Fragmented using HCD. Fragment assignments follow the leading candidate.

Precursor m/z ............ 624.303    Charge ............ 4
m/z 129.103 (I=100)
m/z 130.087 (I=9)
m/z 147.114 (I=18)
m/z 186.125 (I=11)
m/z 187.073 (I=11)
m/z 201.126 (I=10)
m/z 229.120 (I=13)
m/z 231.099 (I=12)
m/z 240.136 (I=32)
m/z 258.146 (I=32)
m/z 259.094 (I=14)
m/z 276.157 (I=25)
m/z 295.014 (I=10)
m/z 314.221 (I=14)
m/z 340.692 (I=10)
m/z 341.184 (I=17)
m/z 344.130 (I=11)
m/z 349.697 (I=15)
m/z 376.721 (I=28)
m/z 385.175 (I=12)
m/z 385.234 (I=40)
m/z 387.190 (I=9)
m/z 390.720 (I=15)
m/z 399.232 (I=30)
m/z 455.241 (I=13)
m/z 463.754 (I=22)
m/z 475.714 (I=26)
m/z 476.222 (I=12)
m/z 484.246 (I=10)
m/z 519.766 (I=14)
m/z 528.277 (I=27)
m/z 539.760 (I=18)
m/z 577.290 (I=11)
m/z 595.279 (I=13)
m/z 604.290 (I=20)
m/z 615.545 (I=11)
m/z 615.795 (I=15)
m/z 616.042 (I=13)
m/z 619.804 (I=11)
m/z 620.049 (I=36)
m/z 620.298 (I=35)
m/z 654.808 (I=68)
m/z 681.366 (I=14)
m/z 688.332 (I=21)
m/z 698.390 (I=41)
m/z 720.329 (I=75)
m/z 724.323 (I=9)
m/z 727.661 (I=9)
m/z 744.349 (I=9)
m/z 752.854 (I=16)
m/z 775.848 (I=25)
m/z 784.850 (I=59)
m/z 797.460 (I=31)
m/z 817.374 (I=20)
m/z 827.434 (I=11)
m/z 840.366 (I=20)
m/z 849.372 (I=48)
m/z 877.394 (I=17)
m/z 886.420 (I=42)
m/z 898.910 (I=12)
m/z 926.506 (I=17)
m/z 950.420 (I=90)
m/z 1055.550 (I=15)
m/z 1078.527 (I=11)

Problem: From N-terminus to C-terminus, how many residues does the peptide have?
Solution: 22 residues in total.

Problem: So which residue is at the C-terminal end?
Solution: The residue is lysine (K).

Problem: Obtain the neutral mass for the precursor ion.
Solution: 2493.183 Da, where the mass equals 4 times (m/z − 1.00728).

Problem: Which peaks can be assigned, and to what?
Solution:
- y1 +K, 147.114
- y2 +E, 276.157
- y5 +TAE, 577.290
- y6 +M[+15.9949], 724.323
- y8 +PE, 950.420
- y8^2, 475.714
- y9 +K, 1078.527
- y9^2, 539.760
- y10^2 +E, 604.290
- y11^2 +T, 654.808
- y12^2 +M, 720.329
- y13^2 +E, 784.850
- y14^2 +E, 849.372
- y15^2 +V, 898.910
- y19^3, 727.661
- b2 +KG, 186.125
- b3 +K, 314.221
- b7, 698.390
- b7^2, 349.697
- b8 +V, 797.460
- b8^2, 399.232
- b9 +E, 926.506
- b9^2, 463.754
- b10 +E, 1055.550
- b10^2, 528.277
- y1-H2O, 129.103
- y1-NH3, 130.087
- y2-H2O, 258.146
- y3-H2O, 387.190
- y8-CH4SO, 886.420
- y10-H2O^2, 595.279
- y12-CH4SO^2, 688.332
- y13-CH4SO^2, 752.854
- y13-H2O^2, 775.848
- y14-CH4SO^2, 817.374
- y14-H2O^2, 840.366
- b7-NH3, 681.366
- b7-H2O^2, 340.692
- b7-NH3^2, 341.184
- b8-NH3^2, 390.720
- b9-NH3^2, 455.241
- b10-NH3^2, 519.766
- p-H2O^4, 619.804
- p-NH3^4, 620.049
- internal GE, 187.073
- internal EV-CO, 201.126
- internal EV, 229.120
- internal TE, 231.099
- internal EE, 259.094
- internal PTGE, 385.175
- internal EKPE, 484.246
- p-NH3^4 isotope, 620.298

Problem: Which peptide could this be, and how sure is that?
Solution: KGKPTGEVEEMTEKPEM[+15.9949]TAEEK
Certainty: very strong

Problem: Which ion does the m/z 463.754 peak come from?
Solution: Peak m/z 463.754 -> b9^2: the first 9 residues (KGKPTGEVE), charge 2+.

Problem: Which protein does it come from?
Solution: Cilia- and flagella-associated protein 36 (CFAP36, Q96G28), residues 301 to 322.

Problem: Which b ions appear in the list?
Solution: b2, b3, b7, b8, b9 and b10.

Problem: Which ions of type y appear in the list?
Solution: y1, y2, y5, y6, y8, y9, y10, y11, y12, y13, y14, y15 and y19.